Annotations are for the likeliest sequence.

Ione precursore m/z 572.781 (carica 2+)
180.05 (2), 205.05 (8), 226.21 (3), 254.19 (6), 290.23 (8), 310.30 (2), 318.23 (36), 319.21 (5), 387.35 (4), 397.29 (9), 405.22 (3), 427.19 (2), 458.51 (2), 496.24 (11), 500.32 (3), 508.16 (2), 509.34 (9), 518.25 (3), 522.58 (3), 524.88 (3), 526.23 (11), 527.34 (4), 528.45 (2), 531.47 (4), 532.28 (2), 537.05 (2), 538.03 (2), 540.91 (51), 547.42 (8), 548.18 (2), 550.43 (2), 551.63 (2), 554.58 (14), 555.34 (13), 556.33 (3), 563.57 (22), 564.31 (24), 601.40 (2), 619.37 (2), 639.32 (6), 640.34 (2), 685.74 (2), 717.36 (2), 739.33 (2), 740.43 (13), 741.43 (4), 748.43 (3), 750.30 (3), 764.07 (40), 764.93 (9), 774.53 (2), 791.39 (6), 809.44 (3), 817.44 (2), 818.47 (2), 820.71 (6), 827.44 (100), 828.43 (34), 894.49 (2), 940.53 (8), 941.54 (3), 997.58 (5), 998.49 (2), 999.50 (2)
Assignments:
ion	m/z
b2	205.05
a3	290.23
y2	310.30
b3	318.23
y3	397.29
b4	405.22
y4-NH3	509.34
y4	526.23
y4 iso1	527.34
prec-H2O^2	563.57
b6	619.37
y5	639.32
y5 iso1	640.34
y6	740.43
y6 iso1	741.43
b7	748.43
y7-H2O	809.44
b8-H2O	817.44
y7	827.44
y7 iso1	828.43
y8	940.53
y8 iso1	941.54
y9	997.58
Proposed peptide: M(ox)GISTLESYK
Chance of being right: 0.99
Formula: C49H81N11O18S
Calculated mass: 1143.5482 Da
Observed mass: 1143.547 Da
Residues the ladder does not order: Y9-K10

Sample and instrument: Species in the dataset: Bathymodiolus thermophilus and Bathymodiolus azoricus. Experimental condition: material: gill tissue. Digestion: trypsin. Fragments were measured at unit resolution, so match them within 0.5 m/z.